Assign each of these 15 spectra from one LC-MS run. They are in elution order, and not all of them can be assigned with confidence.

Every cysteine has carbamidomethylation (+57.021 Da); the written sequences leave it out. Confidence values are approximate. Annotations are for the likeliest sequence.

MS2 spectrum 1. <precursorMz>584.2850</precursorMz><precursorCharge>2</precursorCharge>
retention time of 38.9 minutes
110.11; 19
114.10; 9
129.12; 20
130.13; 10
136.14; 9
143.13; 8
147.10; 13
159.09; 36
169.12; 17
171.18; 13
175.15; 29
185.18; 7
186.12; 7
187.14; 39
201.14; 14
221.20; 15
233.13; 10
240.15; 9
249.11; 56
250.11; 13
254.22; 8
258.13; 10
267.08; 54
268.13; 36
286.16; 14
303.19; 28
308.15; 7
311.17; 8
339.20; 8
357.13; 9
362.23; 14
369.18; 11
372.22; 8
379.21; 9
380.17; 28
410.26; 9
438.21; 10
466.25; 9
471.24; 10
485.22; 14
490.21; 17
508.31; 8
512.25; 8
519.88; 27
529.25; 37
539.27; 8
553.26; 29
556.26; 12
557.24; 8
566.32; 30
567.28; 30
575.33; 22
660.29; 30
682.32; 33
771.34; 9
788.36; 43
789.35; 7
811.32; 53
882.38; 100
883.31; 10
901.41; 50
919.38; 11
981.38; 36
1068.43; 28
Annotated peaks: 136.14 = immonium Y; 159.09 = a2; 169.12 = b2-H2O; 175.15 = y1; 187.14 = b2; 258.13 = a3; 286.16 = b3; 303.19 = y3; 339.20 = b4-H2O; 357.13 = b4; 466.25 = y4; 553.26 = y5; 575.33 = parent-H2O++; 682.32 = y6; 811.32 = y7; 882.38 = y8; 883.31 = y8 13C; 981.38 = y9; 1068.43 = y10
Rank 1: VSVAQ(+0.98)ESYGAR
Estimated probability: 99%
Next best: none
Protein match: Uncharacterized protein (SPN3US_0054, G5DEE7)
Position in protein: 119-129

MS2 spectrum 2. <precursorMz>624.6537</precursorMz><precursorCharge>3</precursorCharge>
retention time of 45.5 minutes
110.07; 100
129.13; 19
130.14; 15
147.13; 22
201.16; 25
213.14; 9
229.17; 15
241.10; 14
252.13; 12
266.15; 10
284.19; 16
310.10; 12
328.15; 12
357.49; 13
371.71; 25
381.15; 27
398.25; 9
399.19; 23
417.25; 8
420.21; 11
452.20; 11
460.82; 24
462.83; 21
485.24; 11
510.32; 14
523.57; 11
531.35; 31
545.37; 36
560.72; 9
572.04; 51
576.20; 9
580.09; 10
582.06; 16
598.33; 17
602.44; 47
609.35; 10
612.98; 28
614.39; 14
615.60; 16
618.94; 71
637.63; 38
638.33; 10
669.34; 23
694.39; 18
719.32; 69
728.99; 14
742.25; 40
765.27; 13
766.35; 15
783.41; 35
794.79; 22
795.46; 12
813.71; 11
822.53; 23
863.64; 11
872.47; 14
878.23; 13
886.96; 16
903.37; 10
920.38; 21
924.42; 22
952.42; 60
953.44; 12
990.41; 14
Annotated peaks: 110.07 = immonium H; 147.13 = y1; 201.16 = a2; 229.17 = b2; 266.15 = y2-H2O; 284.19 = y2; 381.15 = y3-NH3; 398.25 = y3; 420.21 = b7++ or y11+++; 460.82 = y8++; 485.24 = y4; 545.37 = b9++; 598.33 = y5; 602.44 = b10++; 614.39 = b5; 618.94 = parent-H2O+++; 637.63 = b11++; 669.34 = y6; 694.39 = b12++; 728.99 = b13-H2O++; 742.25 = b6; 766.35 = y7-NH3; 783.41 = y7; 794.79 = b14++; 822.53 = y14++; 863.64 = b15++; 886.96 = y15++; 903.37 = y8-NH3; 920.38 = y8; 952.42 = b8; 953.44 = b8 13C
Rank 1: VEDNRQPLHNALSNHK
Estimated probability: 99%
Next best: none
Protein match: Putative major capsid protein (SPN3US_0075, G5DEG8)
Position in protein: 198-213

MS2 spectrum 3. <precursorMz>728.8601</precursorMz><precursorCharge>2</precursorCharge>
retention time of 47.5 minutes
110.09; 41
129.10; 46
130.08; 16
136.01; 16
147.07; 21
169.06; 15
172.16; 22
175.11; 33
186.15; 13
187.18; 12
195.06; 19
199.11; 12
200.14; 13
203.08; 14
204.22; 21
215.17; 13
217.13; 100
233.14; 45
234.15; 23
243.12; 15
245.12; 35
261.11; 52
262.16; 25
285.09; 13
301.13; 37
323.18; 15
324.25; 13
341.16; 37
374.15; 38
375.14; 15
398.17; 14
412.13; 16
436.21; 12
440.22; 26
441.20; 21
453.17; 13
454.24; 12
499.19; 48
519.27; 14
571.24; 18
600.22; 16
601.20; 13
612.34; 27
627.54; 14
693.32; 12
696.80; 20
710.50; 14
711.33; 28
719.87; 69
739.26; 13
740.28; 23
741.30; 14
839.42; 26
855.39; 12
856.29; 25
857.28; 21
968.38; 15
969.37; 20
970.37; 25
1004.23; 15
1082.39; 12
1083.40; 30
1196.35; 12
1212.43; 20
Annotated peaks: 110.09 = immonium H; 129.10 = y1-H2O; 147.07 = y1; 186.15 = y2-H2O; 204.22 = y2; 217.13 = a2; 245.12 = b2; 323.18 = y3-H2O; 341.16 = y3; 374.15 = b3; 412.13 = y4; 499.19 = y5; 600.22 = b5-H2O; 612.34 = y6; 719.87 = parent-H2O++; 839.42 = y8; 968.38 = y9; 1083.40 = y10; 1212.43 = y11
Rank 1: MLEDQ(+0.98)NLISAHGK
Estimated probability: 95%
Next best: none

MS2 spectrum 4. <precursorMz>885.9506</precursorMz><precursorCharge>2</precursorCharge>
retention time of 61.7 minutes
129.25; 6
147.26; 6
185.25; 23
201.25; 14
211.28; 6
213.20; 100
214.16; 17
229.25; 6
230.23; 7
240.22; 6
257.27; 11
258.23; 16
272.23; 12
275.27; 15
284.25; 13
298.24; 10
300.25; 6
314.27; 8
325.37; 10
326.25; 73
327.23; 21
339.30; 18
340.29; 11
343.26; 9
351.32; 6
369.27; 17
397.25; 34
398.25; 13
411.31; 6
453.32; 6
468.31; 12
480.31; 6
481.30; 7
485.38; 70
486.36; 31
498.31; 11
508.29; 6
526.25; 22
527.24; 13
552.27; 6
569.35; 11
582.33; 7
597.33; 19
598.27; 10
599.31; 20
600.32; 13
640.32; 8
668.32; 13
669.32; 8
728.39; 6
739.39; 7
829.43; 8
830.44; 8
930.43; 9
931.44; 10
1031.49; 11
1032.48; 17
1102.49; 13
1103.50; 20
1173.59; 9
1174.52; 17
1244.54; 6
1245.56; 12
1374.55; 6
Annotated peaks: -
Rank 1: not identified

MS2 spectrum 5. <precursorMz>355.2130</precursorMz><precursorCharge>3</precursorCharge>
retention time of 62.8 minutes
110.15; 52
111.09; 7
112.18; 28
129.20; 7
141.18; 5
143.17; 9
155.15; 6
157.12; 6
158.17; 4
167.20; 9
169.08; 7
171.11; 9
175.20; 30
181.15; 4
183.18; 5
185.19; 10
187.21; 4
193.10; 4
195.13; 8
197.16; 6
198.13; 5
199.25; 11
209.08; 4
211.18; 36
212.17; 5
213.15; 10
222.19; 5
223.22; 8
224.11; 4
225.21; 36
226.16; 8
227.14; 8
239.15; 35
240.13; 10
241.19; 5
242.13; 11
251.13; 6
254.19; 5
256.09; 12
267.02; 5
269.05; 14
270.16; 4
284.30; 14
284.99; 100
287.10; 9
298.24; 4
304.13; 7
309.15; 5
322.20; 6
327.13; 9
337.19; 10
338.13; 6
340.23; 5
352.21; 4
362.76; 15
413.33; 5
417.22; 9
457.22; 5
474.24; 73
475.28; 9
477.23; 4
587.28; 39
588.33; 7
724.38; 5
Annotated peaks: 110.15 = immonium H; 157.12 = y1-H2O; 175.20 = y1; 211.18 = a2; 239.15 = b2 or b4++; 242.13 = y6+++; 287.10 = y2-NH3; 304.13 = y2; 322.20 = b3-H2O; 340.23 = b3; 362.76 = y6++; 413.33 = y7++; 417.22 = y3; 474.24 = y4; 475.28 = y4 13C; 477.23 = b4; 587.28 = y5; 588.33 = y5 13C; 724.38 = y6
Rank 1: (+26.02)-VLTHLGLER
Estimated probability: 80%
Next best: none

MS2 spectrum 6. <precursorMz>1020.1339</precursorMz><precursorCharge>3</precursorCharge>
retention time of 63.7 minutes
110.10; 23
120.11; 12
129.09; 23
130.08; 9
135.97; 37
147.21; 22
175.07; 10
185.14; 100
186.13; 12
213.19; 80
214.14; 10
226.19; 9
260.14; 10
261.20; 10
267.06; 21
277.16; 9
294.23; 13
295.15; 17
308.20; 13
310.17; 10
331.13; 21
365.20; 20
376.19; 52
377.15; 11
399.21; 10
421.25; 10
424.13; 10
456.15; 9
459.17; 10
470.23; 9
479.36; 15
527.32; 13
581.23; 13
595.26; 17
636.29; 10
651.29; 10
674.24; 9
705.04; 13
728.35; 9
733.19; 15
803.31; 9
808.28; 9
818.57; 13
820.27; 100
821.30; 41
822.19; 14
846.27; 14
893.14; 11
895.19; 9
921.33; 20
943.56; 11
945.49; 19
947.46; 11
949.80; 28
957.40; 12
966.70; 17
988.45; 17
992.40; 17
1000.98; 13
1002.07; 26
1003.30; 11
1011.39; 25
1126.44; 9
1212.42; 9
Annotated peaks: 110.10 = immonium H; 120.11 = immonium F; 129.09 = y1-H2O; 135.97 = immonium Y; 147.21 = y1; 185.14 = a2; 213.19 = b2; 277.16 = y2-NH3; 294.23 = y2; 365.20 = y3; 376.19 = b3; 377.15 = b3 13C; 595.26 = y5; 636.29 = b5; 808.28 = b7; 818.57 = y15++; 820.27 = y7; 821.30 = y7 13C; 945.49 = b8; 957.40 = y8; 1000.98 = y18++
Rank 1: VIYMEN(+0.98)GHIVEHGDAGCFAHPQTEAFK
Estimated probability: 95%
Next best: none

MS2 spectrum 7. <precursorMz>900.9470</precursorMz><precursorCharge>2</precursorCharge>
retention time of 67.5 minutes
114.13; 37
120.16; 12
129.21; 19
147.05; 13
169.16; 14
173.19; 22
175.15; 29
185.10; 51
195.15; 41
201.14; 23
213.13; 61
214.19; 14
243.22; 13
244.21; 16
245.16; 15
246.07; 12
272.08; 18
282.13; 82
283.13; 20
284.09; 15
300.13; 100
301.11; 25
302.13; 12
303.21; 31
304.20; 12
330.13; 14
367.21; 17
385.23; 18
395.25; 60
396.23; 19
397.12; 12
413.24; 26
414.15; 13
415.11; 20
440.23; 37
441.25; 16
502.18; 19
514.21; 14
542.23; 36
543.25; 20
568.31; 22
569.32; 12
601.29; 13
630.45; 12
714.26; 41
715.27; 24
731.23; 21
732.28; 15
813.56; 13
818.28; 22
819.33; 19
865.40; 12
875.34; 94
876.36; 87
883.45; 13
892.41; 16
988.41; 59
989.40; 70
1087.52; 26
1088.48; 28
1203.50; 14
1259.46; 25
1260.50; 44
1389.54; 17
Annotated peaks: 114.13 = a1; 175.15 = y1; 185.10 = a2; 195.15 = b2-H2O; 213.13 = b2; 272.08 = a3; 282.13 = b3-H2O; 300.13 = b3; 303.21 = y3; 385.23 = a4; 395.25 = b4-H2O; 396.23 = b4-H2O 13C; 413.24 = b4; 440.23 = y4; 514.21 = a5; 542.23 = b5; 568.31 = y5; 630.45 = y12++; 714.26 = b7; 715.27 = b7 13C; 731.23 = y6; 818.28 = y7; 875.34 = y8; 988.41 = y9; 1087.52 = y10; 1259.46 = y12
Rank 1: (+42.01)-VASLEGDVLGSYQHGAR
Estimated probability: 90%
Next best: none

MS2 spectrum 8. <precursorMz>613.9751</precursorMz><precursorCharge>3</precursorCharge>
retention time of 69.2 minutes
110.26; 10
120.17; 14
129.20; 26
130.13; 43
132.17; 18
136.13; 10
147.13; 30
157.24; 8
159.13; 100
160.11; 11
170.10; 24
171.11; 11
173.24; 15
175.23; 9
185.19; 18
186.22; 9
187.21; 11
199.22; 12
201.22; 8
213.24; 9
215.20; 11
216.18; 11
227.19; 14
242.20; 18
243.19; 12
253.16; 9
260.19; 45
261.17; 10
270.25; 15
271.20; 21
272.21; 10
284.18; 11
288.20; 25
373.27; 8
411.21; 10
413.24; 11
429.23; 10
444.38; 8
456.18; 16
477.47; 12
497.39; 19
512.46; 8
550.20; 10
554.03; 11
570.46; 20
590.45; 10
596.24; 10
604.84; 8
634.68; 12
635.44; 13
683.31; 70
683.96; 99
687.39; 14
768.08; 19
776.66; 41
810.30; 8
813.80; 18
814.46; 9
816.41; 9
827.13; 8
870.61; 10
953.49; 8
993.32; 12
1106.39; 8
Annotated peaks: 110.26 = immonium H; 129.20 = y1-H2O; 130.13 = y1-NH3; 147.13 = y1; 159.13 = immonium W; 187.21 = y3++; 242.20 = y2-H2O; 260.19 = y2; 288.20 = b2; 373.27 = y3; 444.38 = y4; 456.18 = b3-H2O or y13+++; 477.47 = y9++; 512.46 = b8++; 570.46 = y11++; 683.31 = y13++; 687.39 = y7; 776.66 = y14++; 816.41 = y8; 827.13 = y15++; 953.49 = y9
Rank 1: WTWPEGEHEGSVALLK selected as M+1
Estimated probability: 99%
Next best: none

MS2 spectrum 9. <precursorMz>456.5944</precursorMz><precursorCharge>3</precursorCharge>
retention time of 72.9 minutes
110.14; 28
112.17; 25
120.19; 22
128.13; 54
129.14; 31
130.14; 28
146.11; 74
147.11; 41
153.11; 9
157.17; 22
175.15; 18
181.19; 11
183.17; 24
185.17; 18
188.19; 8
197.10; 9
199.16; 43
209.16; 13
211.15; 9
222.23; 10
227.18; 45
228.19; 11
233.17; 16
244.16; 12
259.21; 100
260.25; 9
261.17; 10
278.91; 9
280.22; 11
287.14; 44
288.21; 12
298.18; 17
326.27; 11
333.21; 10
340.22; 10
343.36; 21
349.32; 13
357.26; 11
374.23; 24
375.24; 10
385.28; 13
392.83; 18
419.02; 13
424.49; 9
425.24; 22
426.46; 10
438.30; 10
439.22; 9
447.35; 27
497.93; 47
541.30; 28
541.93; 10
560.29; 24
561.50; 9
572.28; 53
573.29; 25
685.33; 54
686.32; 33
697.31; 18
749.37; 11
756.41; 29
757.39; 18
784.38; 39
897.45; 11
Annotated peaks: 110.14 = immonium H; 112.17 = a1; 120.19 = immonium F; 147.11 = y1; 259.21 = a2; 287.14 = b2; 333.21 = y3; 349.32 = y6++; 374.23 = b3; 392.83 = y7++; 447.35 = y4; 497.93 = y9++; 541.30 = y10++; 560.29 = y5; 697.31 = y6; 784.38 = y7; 897.45 = y8
Rank 1: (+26.02)-IFSPISHLNSVK
Estimated probability: 85%
Next best: none

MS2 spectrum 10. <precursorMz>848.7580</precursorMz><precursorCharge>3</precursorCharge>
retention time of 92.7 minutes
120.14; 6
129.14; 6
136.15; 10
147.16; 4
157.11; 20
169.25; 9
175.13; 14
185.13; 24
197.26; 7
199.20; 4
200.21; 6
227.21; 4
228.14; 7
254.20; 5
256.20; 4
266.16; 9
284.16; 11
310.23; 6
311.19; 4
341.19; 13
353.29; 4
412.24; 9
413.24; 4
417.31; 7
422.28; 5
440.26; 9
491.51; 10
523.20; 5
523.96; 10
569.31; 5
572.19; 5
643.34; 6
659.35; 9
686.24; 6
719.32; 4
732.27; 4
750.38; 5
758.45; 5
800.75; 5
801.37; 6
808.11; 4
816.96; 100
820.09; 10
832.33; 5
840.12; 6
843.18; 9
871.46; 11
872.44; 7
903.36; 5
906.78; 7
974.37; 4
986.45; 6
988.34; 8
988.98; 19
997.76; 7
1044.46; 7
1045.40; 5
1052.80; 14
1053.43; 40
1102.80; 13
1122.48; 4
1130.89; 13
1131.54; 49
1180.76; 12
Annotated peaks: 136.15 = immonium Y; 157.11 = a2 or y1-H2O; 175.13 = y1; 185.13 = b2; 256.20 = a3; 266.16 = b3-H2O; 284.16 = b3; 341.19 = b4; 412.24 = a5; 422.28 = b5-H2O; 440.26 = b5; 569.31 = b6; 659.35 = y6; 732.27 = b7; 750.38 = y13++; 758.45 = y7; 820.09 = y22+++; 871.46 = y8; 872.44 = y8 13C; 988.98 = y17++; 1053.43 = y18++; 1102.80 = y19++; 1131.54 = y20++; 1180.76 = y21++
Rank 1: SPVGVEYD(-18.01)DTERLDDLVSAVNIR
Estimated probability: 40%
Next best: SPVGVEYDD(-18.01)TERLDDLVSAVNIR (confidence 40%)
The doubt is over which residue is modified.
Protein match: Putative major capsid protein (SPN3US_0075, G5DEG8)
Position in protein: 474-496

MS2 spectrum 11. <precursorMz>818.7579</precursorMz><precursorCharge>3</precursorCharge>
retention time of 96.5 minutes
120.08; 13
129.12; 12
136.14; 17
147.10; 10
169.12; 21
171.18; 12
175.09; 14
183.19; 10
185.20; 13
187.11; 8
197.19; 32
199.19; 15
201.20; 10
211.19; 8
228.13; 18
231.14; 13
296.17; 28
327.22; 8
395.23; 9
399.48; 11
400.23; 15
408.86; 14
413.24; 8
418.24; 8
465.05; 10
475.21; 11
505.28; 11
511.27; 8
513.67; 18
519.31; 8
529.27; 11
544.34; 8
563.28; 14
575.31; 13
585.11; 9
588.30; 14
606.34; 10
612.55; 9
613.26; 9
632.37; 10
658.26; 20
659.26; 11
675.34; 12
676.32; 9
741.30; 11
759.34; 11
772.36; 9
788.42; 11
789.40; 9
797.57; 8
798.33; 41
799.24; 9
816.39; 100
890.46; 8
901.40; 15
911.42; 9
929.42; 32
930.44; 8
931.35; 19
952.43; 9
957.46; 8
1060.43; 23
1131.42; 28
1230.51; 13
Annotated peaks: 175.09 = y1; 228.13 = y2-H2O; 400.23 = b3; 408.86 = y7++ or b7++; 505.28 = y4; 511.27 = b4-H2O; 529.27 = b4; 606.34 = y5; 613.26 = b11++; 658.26 = b5; 659.26 = b5 13C; 741.30 = b6-H2O; 759.34 = b6; 798.33 = b7-H2O; 799.24 = b7-H2O 13C; 816.39 = y7; 901.40 = a8; 911.42 = b8-H2O; 929.42 = b8; 930.44 = b8 13C; 931.35 = y8; 1060.43 = y9; 1131.42 = y10; 1230.51 = y11
Rank 1: (+42.01)-LLMEETGIPVVVAEDPLTCVAR
Estimated probability: 80%
Next best: none

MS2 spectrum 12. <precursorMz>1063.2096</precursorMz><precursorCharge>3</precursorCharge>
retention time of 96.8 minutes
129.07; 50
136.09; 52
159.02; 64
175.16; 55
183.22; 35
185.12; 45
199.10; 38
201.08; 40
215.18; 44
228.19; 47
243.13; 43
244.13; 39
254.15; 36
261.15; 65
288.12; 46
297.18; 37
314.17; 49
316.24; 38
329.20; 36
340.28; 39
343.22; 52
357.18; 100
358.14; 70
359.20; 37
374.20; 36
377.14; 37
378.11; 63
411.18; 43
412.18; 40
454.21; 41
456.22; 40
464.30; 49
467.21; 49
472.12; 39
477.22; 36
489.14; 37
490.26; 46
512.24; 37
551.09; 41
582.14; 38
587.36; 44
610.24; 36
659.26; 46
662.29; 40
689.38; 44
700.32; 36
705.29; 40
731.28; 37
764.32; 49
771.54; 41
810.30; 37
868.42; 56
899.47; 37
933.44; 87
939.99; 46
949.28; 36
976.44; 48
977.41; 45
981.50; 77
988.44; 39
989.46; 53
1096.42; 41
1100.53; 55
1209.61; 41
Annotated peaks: 136.09 = immonium Y; 175.16 = y1; 228.19 = y2-H2O; 343.22 = y3; 378.11 = b3; 477.22 = b4; 689.38 = b13++; 868.42 = y7; 939.99 = b18++; 981.50 = y8; 989.46 = b19++; 1096.42 = y9; 1209.61 = y10
Rank 1: DM(+15.99)DVTVKPAAHPVGTTLEVLDLFYNTPAR selected as M+1
Estimated probability: 90%
Next best: none

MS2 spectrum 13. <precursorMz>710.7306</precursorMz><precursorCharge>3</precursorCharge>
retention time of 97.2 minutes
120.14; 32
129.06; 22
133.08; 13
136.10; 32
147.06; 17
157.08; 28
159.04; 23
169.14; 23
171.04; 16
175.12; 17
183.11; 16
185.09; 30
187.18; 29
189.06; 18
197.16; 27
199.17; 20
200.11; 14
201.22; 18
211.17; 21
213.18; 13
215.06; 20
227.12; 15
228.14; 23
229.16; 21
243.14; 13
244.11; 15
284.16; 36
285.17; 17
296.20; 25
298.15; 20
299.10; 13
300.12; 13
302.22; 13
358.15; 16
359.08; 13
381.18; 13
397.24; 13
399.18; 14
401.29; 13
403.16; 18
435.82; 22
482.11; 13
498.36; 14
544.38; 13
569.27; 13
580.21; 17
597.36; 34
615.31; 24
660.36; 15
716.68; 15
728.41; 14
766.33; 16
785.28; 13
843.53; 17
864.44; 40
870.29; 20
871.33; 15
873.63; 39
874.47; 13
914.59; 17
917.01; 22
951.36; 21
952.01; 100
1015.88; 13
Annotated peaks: 120.14 = immonium F; 157.08 = y1-H2O; 159.04 = immonium W; 175.12 = y1; 211.17 = b2-NH3; 228.14 = b2; 544.38 = y4 or b10++; 597.36 = y5-H2O; 615.31 = y5; 728.41 = y6; 873.63 = y14++; 952.01 = y16++; 1015.88 = y17++
Rank 1: VQGVGFRPFVWQLAQQLR selected as M+1
Estimated probability: 85%
Next best: none

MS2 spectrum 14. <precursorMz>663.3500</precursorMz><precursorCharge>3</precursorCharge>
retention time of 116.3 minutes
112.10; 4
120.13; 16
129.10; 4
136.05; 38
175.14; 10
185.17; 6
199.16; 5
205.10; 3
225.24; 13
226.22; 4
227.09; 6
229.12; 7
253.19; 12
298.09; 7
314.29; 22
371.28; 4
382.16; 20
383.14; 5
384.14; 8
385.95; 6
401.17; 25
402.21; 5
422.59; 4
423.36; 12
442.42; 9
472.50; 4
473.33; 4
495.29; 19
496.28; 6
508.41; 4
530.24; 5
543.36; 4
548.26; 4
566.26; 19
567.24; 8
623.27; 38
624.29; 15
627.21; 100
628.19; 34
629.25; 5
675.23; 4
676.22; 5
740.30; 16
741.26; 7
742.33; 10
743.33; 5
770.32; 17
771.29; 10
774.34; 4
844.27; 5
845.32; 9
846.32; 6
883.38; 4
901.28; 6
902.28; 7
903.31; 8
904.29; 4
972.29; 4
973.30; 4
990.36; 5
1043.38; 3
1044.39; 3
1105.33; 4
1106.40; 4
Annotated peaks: 112.10 = a1; 120.13 = immonium F; 136.05 = immonium Y; 175.14 = y1; 225.24 = a2; 253.19 = b2; 314.29 = y5++; 382.16 = b3; 384.14 = y3-NH3; 401.17 = y3; 402.21 = y3 13C; 442.42 = b8++; 495.29 = b4; 496.28 = b4 13C; 530.24 = y4; 543.36 = b10++; 548.26 = b5-H2O; 566.26 = b5; 567.24 = b5 13C; 623.27 = b6; 624.29 = b6 13C; 627.21 = y5; 628.19 = y5 13C; 740.30 = y6; 741.26 = y6 13C; 742.33 = a7; 770.32 = b7; 771.29 = b7 13C; 883.38 = b8; 903.31 = y7; 904.29 = y7 13C; 990.36 = y8; 1105.33 = y9; 1106.40 = y9 13C
Rank 1: (+26.02)-IIELAGFLDSYIPEPER
Estimated probability: 90%
Next best: none

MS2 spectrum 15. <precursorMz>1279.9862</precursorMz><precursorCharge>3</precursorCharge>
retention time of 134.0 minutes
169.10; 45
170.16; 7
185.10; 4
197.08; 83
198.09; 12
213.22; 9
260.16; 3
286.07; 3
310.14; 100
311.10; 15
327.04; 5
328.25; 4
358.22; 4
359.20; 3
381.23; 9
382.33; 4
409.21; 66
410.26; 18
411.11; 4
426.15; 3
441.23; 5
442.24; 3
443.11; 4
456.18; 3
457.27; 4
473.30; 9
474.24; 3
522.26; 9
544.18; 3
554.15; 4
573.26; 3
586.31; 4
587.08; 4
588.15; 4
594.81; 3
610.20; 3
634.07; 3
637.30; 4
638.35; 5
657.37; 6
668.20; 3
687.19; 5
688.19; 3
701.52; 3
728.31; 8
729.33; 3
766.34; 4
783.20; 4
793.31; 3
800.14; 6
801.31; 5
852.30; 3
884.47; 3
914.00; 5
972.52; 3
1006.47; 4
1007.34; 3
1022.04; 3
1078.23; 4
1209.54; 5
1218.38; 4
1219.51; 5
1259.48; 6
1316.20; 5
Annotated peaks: 169.10 = a2; 197.08 = b2; 260.16 = y2; 310.14 = b3; 381.23 = a4; 409.21 = b4; 410.26 = b4 13C; 456.18 = y4-NH3; 473.30 = y4; 474.24 = y4 13C; 522.26 = b5; 586.31 = y5; 637.30 = b6; 657.37 = y6; 728.31 = y7; 729.33 = y7 13C; 766.34 = b7; 793.31 = y14++; 1006.47 = y9; 1078.23 = y19++
Rank 1: (+26.02)-AVIVLDENDNVIFSQLVDEITHEPDYDAALNVLK
Estimated probability: 90%
Next best: none

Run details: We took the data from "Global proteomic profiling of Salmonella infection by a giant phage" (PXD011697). This sample is of Salmonella phage SPN3US origin. The sample: material: cells; medium: M9CA medium with glucose. The protein sample was treated with trypsin for digestion. The data come from Orbitrap Fusion Lumos. Fragment tolerance: 0.5 m/z.